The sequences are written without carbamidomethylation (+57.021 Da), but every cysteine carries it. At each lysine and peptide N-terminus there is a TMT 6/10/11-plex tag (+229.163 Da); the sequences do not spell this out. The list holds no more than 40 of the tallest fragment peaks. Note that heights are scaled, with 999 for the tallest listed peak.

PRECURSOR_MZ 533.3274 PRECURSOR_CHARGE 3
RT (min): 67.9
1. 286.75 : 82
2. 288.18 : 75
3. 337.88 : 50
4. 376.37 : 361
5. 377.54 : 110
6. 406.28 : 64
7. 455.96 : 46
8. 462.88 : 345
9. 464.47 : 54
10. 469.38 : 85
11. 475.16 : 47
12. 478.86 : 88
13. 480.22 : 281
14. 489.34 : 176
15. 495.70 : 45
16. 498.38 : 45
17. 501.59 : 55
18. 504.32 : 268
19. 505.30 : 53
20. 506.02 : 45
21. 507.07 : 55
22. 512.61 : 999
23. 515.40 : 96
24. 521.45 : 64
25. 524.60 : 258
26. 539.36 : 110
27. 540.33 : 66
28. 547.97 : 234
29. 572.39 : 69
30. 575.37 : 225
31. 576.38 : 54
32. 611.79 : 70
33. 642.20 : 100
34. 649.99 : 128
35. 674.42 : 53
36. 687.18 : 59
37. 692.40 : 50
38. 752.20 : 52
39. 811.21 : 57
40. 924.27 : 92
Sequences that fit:
- LNQPELVAQK (0.99)
Chemical formula: C66[13C]8H126N16[15N]2O20; Matched intensity: 56%; Backbone bonds with an ion: 5 of 9; Protein: GA-binding protein alpha chain (GABPA, Q06546); Protein positions: 350-359; Taxon: Homo sapiens; Neutral mass: 1596.960 Da
Peak labels: y3²⁺ 288.18, y4²⁺ 337.88, y1 376.37, y1 M+1 377.54, b5²⁺ 406.28, b6²⁺ 462.88, y2 504.32, y2 M+1 505.30, b7²⁺ 512.61, b8²⁺ 547.97, y3 575.37, y3 M+1 576.38, b9²⁺ 611.79, y4 674.42

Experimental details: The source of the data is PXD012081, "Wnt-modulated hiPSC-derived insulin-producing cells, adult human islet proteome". Species of origin: Homo sapiens. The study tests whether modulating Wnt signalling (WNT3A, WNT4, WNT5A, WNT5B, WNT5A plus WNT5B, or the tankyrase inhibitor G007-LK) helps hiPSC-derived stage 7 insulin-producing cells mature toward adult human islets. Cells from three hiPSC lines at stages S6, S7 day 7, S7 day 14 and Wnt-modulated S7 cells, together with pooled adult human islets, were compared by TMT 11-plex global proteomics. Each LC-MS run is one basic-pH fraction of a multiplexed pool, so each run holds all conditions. Digestion of the proteins employed trypsin. Spectra were acquired by CID fragmentation; the instrument was Orbitrap Fusion. MS2 resolution: low (0.5 m/z tolerance).